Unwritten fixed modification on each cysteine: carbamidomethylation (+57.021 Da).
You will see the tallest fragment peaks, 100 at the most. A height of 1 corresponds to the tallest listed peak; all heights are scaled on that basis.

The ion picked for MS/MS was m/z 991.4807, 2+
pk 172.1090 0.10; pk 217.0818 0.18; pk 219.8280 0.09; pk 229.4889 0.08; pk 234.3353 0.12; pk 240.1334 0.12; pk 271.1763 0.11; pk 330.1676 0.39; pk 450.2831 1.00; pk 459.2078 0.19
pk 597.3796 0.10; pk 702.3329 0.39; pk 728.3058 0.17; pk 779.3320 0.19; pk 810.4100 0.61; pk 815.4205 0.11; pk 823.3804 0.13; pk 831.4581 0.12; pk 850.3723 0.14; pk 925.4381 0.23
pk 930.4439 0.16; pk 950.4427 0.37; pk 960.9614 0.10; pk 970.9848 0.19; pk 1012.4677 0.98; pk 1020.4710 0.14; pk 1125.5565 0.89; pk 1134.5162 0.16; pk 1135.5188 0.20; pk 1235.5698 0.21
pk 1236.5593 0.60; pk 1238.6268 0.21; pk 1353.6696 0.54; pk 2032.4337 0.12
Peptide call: TDLEK[Acetyl]DIISDTSGDFRK (85%)
Mods: acetylation on K5 | Calculated monoisotopic mass: 1980.9640 Da | Precursor mass error: -8.7 ppm | Explained intensity: 55% | Observed mass: 1980.947 Da
Assignments:
217.0818  b2
330.1676  b3
450.2831  y3
459.2078  b4
810.4100  y7
925.4381  y8
1012.4677  y9
1125.5565  y10
1238.6268  y11
1353.6696  y12

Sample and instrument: The origin of the sample is Homo sapiens. Recorded for this sample: material: lung tissue; clinical group: adjacent non-tumor lung; method: label-free LC-MS/MS, Q Exactive, basic reversed-phase fractionation; fraction: bRPLC fraction 04. Protease for the digest: trypsin. The experiment used HCD for fragmentation.